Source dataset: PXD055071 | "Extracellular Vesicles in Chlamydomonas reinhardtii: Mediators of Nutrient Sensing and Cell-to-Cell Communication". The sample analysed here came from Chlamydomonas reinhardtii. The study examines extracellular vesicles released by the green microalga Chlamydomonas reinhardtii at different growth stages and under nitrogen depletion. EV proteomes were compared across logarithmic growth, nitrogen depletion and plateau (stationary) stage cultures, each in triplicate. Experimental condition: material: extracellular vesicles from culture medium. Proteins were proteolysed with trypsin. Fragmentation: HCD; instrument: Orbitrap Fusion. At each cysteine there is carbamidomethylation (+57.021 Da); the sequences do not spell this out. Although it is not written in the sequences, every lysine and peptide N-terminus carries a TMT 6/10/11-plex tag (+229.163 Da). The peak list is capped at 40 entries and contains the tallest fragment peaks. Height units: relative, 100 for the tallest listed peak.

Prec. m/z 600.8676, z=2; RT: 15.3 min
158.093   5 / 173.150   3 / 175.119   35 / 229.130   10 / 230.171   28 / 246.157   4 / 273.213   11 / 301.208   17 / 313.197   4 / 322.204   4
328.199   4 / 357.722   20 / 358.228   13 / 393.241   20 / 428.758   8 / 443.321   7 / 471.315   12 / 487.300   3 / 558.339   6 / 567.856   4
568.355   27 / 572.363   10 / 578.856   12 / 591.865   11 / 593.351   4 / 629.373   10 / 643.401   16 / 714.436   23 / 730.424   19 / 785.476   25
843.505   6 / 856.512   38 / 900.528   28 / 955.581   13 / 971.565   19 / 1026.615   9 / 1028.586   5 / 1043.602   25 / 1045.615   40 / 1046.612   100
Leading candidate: AGLTAAAAVAR
Certainty: 0.99
PTMs: only the fixed ones; Calculated monoisotopic mass: 1199.7189 Da; Error: +1.4 ppm; Share of listed intensity explained: 55%; Backbone bonds with an ion: 10 of 10; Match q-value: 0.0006; Source protein: Flagellar associated protein (CHLRE_14g614850v5, A0A2K3CXH6); Protein positions: 173-183; Organism: Chlamydomonas reinhardtii; Measured neutral mass: 1199.721 Da; Order not shown by the fragments: none
Identified fragments:
ion	m/z
b8	856.512
y1	175.119
y10	900.528
whole tag	230.171
b7	785.476
b6	714.436
y8	730.424
b1	301.208
b5	643.401
b9	955.581
b2	358.228
b3	471.315
prec-H2O²⁺	591.865
a1	273.213
y2-NH3	229.130
b4	572.363
y7	629.373
b10	1026.615
a3	443.321
y6	558.339
y9	843.505
y1-NH3	158.093
y3-NH3	328.199
y2	246.157
y5	487.300